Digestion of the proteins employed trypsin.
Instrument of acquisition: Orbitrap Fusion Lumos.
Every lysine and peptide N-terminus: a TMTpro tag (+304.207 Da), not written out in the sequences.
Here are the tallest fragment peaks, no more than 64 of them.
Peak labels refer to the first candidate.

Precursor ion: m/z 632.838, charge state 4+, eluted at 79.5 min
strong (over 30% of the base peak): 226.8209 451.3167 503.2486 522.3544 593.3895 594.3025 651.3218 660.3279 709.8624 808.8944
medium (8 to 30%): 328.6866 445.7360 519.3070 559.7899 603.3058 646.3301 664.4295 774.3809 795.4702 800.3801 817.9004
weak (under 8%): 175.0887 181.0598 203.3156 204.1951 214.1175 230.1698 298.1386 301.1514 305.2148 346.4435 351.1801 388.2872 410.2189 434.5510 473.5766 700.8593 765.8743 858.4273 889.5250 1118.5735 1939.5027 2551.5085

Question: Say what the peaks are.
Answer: 451.32 [y1 +K] | 522.35 [y2 +A] | 593.39 [y3 +A] | 664.43 [y4 +A] | 795.47 [y5 +M] | 519.31 [b2 +VD] | 328.69 [b3²⁺ +H] | 410.22 [b4²⁺ +Y] | 445.74 [b5²⁺ +A] | 503.25 [b6²⁺ +D] | 1118.57 [b7 +L] | 559.79 [b7²⁺] | 603.31 [b8²⁺ +S] | 660.33 [b9²⁺ +N] | 709.86 [b10²⁺ +V] | 774.38 [b11²⁺ +E] | 817.90 [b12²⁺ +S] | 594.30 [b8-H2O²⁺] | 651.32 [b9-H2O²⁺] | 700.86 [b10-H2O²⁺] | 765.87 [b11-NH3²⁺] | 808.89 [b12-H2O²⁺] | 858.43 [b13-H2O²⁺] | 214.12 [int. NV] | 301.15 [int. SNV] | 305.21 [tag ion]

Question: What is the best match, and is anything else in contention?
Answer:
#1 VDHYADLSNVESVMAAAK | very strong

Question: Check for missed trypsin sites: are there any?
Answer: Missed sites: 0.

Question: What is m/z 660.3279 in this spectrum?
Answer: It is b9²⁺ at m/z 660.3279: the first 9 residues (VDHYADLSN), charge 2+.

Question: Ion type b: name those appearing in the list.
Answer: b2, b3, b4, b5, b6, b7, b8, b9, b10, b11 and b12.